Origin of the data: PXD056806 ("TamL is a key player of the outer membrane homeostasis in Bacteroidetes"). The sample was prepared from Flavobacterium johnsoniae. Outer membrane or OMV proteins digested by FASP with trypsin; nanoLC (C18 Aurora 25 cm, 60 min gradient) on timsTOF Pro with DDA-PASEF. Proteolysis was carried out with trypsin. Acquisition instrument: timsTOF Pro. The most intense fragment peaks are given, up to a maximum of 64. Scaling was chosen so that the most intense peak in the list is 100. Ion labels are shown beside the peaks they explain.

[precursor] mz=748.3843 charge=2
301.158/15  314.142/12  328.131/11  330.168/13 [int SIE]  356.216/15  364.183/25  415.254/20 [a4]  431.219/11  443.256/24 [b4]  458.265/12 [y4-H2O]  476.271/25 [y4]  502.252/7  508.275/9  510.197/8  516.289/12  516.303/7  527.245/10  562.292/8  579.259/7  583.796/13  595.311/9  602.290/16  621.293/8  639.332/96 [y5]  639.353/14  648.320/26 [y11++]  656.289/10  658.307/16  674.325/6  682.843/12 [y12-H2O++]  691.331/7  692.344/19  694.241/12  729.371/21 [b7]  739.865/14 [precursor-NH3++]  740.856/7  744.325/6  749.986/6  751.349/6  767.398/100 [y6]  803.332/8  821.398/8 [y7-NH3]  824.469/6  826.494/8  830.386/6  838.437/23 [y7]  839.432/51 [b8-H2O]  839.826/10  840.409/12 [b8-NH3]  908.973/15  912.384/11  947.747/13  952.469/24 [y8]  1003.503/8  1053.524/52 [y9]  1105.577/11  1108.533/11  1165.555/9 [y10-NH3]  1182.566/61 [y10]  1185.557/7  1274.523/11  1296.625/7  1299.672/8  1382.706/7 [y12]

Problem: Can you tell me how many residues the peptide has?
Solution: A total of 13 residues.

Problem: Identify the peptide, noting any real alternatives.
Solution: {"ISIETNAQYISEK": 0.99}

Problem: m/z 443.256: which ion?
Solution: Peak at m/z 443.256, assigned b4: the first 4 residues (ISIE), charge 1+.

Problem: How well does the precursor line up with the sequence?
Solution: Since the calculated m/z is 748.3856, the error works out to -1.7 ppm.